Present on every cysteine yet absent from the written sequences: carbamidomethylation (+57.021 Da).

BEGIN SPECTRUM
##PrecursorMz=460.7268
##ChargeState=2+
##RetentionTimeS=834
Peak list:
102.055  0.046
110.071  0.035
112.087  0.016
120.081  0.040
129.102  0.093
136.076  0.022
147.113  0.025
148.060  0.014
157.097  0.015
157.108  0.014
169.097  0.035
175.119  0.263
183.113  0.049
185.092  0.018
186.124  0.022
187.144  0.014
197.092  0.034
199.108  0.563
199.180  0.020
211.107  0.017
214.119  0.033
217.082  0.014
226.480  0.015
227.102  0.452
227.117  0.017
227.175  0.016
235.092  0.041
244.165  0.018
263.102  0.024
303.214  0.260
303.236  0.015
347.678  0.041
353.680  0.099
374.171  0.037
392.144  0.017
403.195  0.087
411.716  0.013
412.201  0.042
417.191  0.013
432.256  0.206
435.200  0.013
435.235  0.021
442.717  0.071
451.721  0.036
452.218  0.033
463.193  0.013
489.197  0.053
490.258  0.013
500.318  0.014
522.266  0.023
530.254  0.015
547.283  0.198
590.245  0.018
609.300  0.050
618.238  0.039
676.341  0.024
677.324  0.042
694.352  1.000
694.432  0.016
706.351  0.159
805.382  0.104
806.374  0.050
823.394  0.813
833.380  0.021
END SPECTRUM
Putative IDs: {"PEFDEKR": 0.99}
Formula: C40H61N11O14
Monoisotopic mass: 919.4399 Da
Error: -1.0 ppm
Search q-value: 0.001
Neutral mass: 919.439 Da
Specificity: one end was not made by the enzyme
Peak assignments:
694.35: y5
823.39: y6
199.11: a2
227.10: b2
175.12: y1
303.21: y2
432.26: y3
547.28: y4
805.38: y6-H2O
403.20: y6-H2O++
489.20: b4
806.37: y6-NH3
102.06: imm(E)
677.32: y5-NH3
412.20: y6++
347.68: y5++
120.08: imm(F)
618.24: b5
374.17: b3
451.72: p-H2O++
452.22: p-NH3++
676.34: y5-H2O
263.10: internal-FD
590.25: a5
392.14: internal-EFD
112.09: imm(R-NH3)
530.25: y4-NH3
157.11: y1-H2O

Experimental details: Proteins were cut into peptides with trypsin. How were the spectra acquired? On Orbitrap Exploris 480, using HCD.